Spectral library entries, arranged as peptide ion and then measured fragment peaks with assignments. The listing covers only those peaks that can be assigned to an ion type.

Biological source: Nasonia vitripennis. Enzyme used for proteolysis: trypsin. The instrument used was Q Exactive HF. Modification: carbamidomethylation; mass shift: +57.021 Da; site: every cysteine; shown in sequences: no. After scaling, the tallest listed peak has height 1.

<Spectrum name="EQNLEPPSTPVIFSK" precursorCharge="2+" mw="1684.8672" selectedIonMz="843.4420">
<masses>120.081 129.102 130.086 147.112 199.107 200.138 227.101 228.133 234.144 240.097 243.133 258.108 354.139 356.191 357.176 372.149 381.212 467.223 468.213 485.233 536.803 597.251 614.278 690.421 975.550 1054.590 1072.600 1183.645 1184.621 1201.642</masses>
<heights>0.07 0.24 0.05 0.10 0.06 0.13 0.10 0.11 0.04 0.13 0.03 0.12 0.36 0.03 0.08 0.10 0.04 0.13 0.04 0.08 0.09 0.04 0.04 0.10 0.08 0.04 1.00 0.06 0.04 0.08</heights>
<assignment>"immonium F" "y1-H2O" "y1-NH3" "y1" "TP internal" "NL-CO internal" "EP internal" "NL internal" "y2" "b2-H2O" "LE internal" "b2" "b3-H2O" "QNL internal" "NLE internal" "b3" "y3" "b4-H2O" "b4-NH3" "b4" "y10^2" "b5-NH3" "b5" "y6" "y9" "y10-H2O" "y10" "y11-H2O" "y11-NH3" "y11"</assignment>
</Spectrum>
Estimated confidence: 0.99

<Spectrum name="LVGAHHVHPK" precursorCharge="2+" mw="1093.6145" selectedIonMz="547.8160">
<masses>84.081 86.097 110.071 129.102 130.087 147.112 185.165 213.160 226.156 244.165 266.125 270.182 377.710 381.226 441.743 478.272 480.295 491.270 615.339 617.352 714.404 754.407 823.468 851.465 882.468</masses>
<heights>0.27 0.29 0.28 0.60 0.07 0.33 0.54 0.13 0.20 1.00 0.07 0.07 0.14 0.19 0.22 0.11 0.06 0.17 0.13 0.20 0.18 0.15 0.13 0.29 0.36</heights>
<assignment>"immonium K-NH3" "immonium L/I" "immonium H" "y1-H2O" "y1-NH3" "y1" "a2" "b2" "y2-H2O" "y2" "GAH internal" "b3" "y6^2" "y3" "y8^2" "b5" "y4" "y9^2" "b6" "y5" "b7" "y6" "a8" "b8" "y8"</assignment>
</Spectrum>
Estimated confidence: 0.99

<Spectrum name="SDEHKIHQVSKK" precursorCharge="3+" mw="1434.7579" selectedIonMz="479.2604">
<masses>110.072 129.102 130.086 147.113 175.071 203.067 275.208 286.181 362.239 363.716 424.206 473.256 484.305 552.836 581.284 589.367 597.266 608.355 608.847 617.359 636.826 645.333 692.330</masses>
<heights>0.20 1.00 0.29 0.40 0.09 0.16 0.03 0.03 0.05 0.06 0.06 0.13 0.04 0.17 0.05 0.06 0.04 0.05 0.05 0.11 0.04 0.15 0.04</heights>
<assignment>"immonium H" "y1-H2O" "y1-NH3" "y1" "a2" "b2" "y2" "y5-H2O^2" "y3" "y6^2" "b7^2" "precursor-H2O^3" "y8^2" "y9^2" "b10^2" "y5" "b5" "y10-H2O^2" "y10-NH3^2" "y10^2" "b11-NH3^2" "b11^2" "b6-H2O"</assignment>
</Spectrum>
Estimated confidence: 0.99

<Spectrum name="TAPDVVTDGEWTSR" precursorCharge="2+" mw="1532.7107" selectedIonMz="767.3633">
<masses>141.102 145.097 169.097 173.092 175.119 185.092 201.123 213.086 262.150 312.154 363.196 411.223 466.228 484.235 549.276 627.299 672.313 681.319 735.340 850.367 933.402 951.414 1050.483 1149.550 1264.577 1361.627</masses>
<heights>0.04 0.19 0.04 0.11 0.18 0.09 0.04 0.74 0.05 0.74 0.07 0.24 0.08 0.05 0.12 0.06 0.04 0.42 0.39 0.28 0.04 1.00 0.71 0.21 0.16 0.19</heights>
<assignment>"AP-CO internal" "a2" "AP internal" "b2" "y1" "PD-CO internal" "VT internal" "PD internal" "y2" "PDV internal" "y3" "PDVV internal" "b5-H2O" "b5" "y4" "PDVVTD internal" "y12-H2O^2" "y12^2" "y6" "y7" "y8-H2O" "y8" "y9" "y10" "y11" "y12"</assignment>
</Spectrum>
Estimated confidence: 0.99